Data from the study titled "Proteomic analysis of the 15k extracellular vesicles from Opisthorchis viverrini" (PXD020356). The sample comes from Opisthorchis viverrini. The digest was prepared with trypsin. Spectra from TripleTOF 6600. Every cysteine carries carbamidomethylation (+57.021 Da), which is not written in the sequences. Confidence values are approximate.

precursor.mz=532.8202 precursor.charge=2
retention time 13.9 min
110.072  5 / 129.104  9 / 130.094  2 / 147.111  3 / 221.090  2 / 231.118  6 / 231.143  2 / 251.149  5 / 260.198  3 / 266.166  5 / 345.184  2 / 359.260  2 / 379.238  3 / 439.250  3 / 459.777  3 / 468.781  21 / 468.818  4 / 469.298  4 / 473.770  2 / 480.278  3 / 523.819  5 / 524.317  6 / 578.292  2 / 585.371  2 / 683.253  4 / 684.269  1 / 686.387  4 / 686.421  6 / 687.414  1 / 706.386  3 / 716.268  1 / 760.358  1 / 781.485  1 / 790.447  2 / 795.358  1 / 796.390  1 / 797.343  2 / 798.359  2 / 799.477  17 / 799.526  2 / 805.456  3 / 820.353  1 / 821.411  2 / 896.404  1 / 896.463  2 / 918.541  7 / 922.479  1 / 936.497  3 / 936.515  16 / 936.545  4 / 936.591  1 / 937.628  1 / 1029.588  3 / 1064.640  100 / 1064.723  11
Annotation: 147.111 = y(1); 260.198 = y(2); 359.260 = y(3); 585.371 = y(5); 686.421 = y(6); 799.477 = y(7); 936.545 = y(8); 468.781 = y(8) 2+; 266.166 = b(2); 379.238 = b(3); 706.386 = b(6); 805.456 = b(7); 918.541 = b(8); 459.777 = b(8) 2+; 129.104 = y(1)-H2O; 781.485 = y(7)-H2O; 345.184 = b(6)-NH3 2+; 523.819 = precursor-H2O 2+; 524.317 = precursor-NH3 2+; 1064.640 = precursor; 110.072 = imm. H
Proposed sequence: KHLTPEVIK, probability 90%
Modifications: none; Mass error: -12.3 ppm; Matched intensity: 68%; Measured neutral mass: 1063.626 Da; Order taken from the database: P5-E6